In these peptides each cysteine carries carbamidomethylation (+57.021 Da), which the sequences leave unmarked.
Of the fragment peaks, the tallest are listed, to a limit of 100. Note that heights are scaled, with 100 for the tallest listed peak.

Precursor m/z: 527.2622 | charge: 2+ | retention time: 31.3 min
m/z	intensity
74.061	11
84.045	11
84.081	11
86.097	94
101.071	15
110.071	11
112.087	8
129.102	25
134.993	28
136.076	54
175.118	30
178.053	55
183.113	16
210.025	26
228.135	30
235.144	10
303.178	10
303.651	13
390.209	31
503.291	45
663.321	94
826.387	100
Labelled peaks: 175.118: y1 +R | 303.178: y2 +Q | 390.209: y3 +S | 503.291: y4 +L | 663.321: y5 +C | 826.387: y6 +Y | 228.135: b3 +GAV | 101.071: a2 | 84.045: Q-NH3 immonium | 86.097: L/I immonium | 112.087: R-NH3 immonium | 136.076: Y immonium
Interpretation: GAVYCLSQR
ID confidence: very high, 99%
Modifications: only the fixed ones
Chemical formula: C44H72N14O14S
Theoretical neutral mass: 1052.5073 Da
Intensity explained: 72%
Bonds covered: 6 of 8
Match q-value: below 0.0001
Protein: Pup--protein ligase (pafA, A0A9R0NZE2)
Protein positions: 163-171
Taxon: Amycolatopsis mediterranei
Order taken from the database: G1-V3

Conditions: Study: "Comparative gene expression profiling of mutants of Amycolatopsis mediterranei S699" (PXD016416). Organism: Amycolatopsis mediterranei S699. Sample details: material: cells. Enzyme used for proteolysis: trypsin. The measurements were made on Q Exactive.